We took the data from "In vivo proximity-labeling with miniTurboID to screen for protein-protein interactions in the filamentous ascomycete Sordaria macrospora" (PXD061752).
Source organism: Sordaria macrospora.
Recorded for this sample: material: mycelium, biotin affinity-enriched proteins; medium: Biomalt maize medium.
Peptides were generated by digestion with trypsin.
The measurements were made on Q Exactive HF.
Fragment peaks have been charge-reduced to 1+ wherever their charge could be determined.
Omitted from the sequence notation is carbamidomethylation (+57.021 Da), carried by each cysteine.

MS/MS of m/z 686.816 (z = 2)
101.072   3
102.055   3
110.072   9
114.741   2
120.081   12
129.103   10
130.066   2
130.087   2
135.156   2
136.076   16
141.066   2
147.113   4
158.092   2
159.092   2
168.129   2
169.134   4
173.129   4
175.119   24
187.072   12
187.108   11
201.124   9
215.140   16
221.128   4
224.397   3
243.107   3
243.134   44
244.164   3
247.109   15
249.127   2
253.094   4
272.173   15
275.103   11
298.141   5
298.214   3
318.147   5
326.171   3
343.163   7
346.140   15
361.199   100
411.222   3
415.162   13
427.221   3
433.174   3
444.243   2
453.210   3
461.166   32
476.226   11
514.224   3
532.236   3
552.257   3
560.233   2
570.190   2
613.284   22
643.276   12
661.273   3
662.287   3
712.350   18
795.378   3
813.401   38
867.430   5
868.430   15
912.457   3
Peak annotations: y1 = 175.12, y2 = 361.20, y3 = 476.23, y4 = 613.28, y5 = 712.35, y6 = 813.40, b2 = 275.10, b3 = 346.14, b4 = 461.17, b5 = 560.23, y1-NH3 = 158.09, b6-H2O = 643.28, a2 = 247.11, a3 = 318.15, a4 = 433.17, a5 = 532.24, internal VT-CO = 173.13, internal AD = 187.07, internal VT = 201.12, internal HD = 253.09, internal TVHD = 453.21, imm Q = 101.07, imm H = 110.07, imm Y = 136.08, imm W = 159.09
Likeliest peptide: [Gln->pyro-Glu]-QYADVTVHDWR
Conf.: confident
Next best: none in contention
Modifications: cyclisation to pyroglutamate on the N-terminus; Theoretical neutral mass: 1371.6208 Da; Explained intensity: 63%; Cleavages seen: 9 of 10; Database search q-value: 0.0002